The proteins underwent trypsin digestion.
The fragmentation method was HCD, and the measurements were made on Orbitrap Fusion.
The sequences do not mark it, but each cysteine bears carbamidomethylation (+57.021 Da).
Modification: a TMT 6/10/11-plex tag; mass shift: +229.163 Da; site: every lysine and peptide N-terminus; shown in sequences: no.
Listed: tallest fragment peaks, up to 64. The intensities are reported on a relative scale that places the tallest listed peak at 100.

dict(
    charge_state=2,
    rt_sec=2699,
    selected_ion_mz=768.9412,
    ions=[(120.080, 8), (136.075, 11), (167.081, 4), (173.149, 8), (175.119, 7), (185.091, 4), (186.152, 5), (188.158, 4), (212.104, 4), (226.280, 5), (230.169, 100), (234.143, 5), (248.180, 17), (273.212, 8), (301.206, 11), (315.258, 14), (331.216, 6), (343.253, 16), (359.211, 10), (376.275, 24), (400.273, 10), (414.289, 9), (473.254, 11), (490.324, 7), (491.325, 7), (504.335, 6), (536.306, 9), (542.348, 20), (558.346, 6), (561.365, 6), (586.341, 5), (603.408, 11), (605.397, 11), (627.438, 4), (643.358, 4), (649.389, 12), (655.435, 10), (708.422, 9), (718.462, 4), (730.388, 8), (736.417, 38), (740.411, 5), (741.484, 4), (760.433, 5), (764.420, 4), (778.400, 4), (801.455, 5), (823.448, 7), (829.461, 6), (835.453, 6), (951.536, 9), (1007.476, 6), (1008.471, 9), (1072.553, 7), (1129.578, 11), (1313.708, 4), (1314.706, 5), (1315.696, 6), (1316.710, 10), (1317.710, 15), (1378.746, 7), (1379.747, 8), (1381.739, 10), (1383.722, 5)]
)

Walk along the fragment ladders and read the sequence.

With a charge of 2+, the precursor at m/z 768.9412 amounts to 1535.868 Da as a neutral molecule.

From a start of water plus a proton (19.018), the y ions read from the C-terminal end:
y1 376.275: +357.257 = K(+229.16)
y2 504.335: +128.060 = Q
y3 561.365: +57.030 = G
y4 708.422: +147.057 = F
y? 951.536: +243.114 = perhaps G + W, or R + S (order unknown)
Subtracting the last y ion from MH+: 585.34 = a gap of unknown composition

b ions in order from the N-terminus, measured from a proton (1.007):
b1 359.211: +358.204 = E with the terminal +229.16
b2 473.254: +114.043 = N
b3 586.341: +113.087 = L/I
b4 643.358: +57.017 = G
b5 730.388: +87.030 = S
b6 829.461: +99.073 = V

The spectrum is assigned to ENIGSVFGQK, calculated mass 1535.871 Da. Telling L from I takes more than these masses.

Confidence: 99%
Identified fragments: 230.169 (tag ion); 376.275 (y1); 473.254 (b2); 359.211 (b1); 708.422 (y4); 951.536 (y7); 730.388 (b5); 120.080 (imm F); 558.346 (a3); 561.365 (y3); 504.335 (y2); 331.216 (a1); 829.461 (b6); 586.341 (b3); 760.433 (p-17^2+); 643.358 (b4)